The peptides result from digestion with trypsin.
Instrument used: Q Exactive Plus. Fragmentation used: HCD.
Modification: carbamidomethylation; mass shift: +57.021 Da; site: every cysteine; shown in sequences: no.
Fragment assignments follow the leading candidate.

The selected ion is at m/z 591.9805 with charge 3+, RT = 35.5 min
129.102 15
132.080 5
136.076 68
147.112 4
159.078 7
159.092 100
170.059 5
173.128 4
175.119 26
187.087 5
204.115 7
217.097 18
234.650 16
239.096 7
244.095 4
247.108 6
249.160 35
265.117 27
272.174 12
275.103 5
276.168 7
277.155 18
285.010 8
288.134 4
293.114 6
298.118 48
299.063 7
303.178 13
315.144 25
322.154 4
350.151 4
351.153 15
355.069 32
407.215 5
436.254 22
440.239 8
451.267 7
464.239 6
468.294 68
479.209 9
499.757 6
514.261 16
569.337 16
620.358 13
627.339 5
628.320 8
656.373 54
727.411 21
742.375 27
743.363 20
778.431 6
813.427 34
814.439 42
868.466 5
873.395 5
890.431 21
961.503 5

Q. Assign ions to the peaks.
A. 159.078: internal SA; 159.092: imm W; 175.119: y1; 234.650: y4^2; 244.095: internal GDA; 272.174: a2; 276.168: y5-H2O^2; 407.215: b8^2; 451.267: y4-NH3; 468.294: y4; 569.337: y5; 656.373: y6; 727.411: y7; 742.375: b7; 813.427: b8; 814.439: y8; 961.503: y9

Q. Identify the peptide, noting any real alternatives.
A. WLKGDAAAFSASTPPVR (prob. 99%)

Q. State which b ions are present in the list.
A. b7 and b8.

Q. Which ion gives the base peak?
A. m/z 159.092: imm W, the immonium ion of tryptophan.

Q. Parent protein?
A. Acyl esterase protein (CCNA_00989, A0A0H3C6W3), residues 377 to 393.

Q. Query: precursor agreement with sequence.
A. From the calculated m/z, 591.9809, an error of -0.7 ppm follows.